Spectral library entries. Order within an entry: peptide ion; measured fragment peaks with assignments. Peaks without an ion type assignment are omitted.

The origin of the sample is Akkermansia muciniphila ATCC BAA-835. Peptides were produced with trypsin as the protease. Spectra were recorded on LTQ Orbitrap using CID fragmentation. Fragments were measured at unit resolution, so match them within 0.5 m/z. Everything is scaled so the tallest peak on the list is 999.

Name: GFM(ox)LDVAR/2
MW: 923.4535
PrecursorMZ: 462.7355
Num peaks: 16
175.04 62 y1
176.96 107 a2
204.90 136 b2
246.20 113 y2
345.19 181 y3
352.00 299 b3
360.65 999 y6(2+)
434.23 49 y7(2+)
442.18 23 y4-H2O
443.21 31 y4-NH3
453.53 263 p-H2O(2+)
573.33 591 y5
580.10 91 b5
679.12 129 b6
720.28 985 y6
750.27 116 b7
Confidence: 99%

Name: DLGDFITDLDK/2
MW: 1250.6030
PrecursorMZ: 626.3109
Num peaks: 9
201.01 189 a2
548.13 201 b5
569.23 973 y10(2+)
591.46 811 y5
616.97 317 p-H2O(2+)
661.13 356 b6
662.01 167 b6 M+1
704.36 633 y6
1023.30 999 y9
Confidence: 99%

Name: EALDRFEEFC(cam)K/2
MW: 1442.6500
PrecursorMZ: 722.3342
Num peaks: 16
307.05 75 y2
454.12 123 y3
508.50 146 y7(2+)
569.16 69 b9(2+)
583.27 74 y4
657.88 157 y10(2+)
713.26 999 p-H2O(2+)
841.28 43 y6-H2O
843.39 63 b7-H2O
861.34 112 b7
972.30 156 b8-H2O
990.29 248 b8
1015.43 155 y7
1016.51 66 y7 M+1
1137.41 308 b9
1138.50 90 b9 M+1
Confidence: 99%

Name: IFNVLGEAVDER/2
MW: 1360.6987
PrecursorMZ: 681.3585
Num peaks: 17
304.25 243 y2
375.12 104 b3
446.02 223 a4
474.03 443 b4
517.94 82 y4
587.30 563 b5
589.05 190 y5
627.21 107 b6-NH3
644.21 95 b6
672.03 204 p-H2O(2+)
718.32 151 y6
756.17 243 b7-NH3
775.21 999 y7
844.28 253 b8
888.44 652 y8
943.19 415 b9
1101.47 234 y10
Confidence: 99%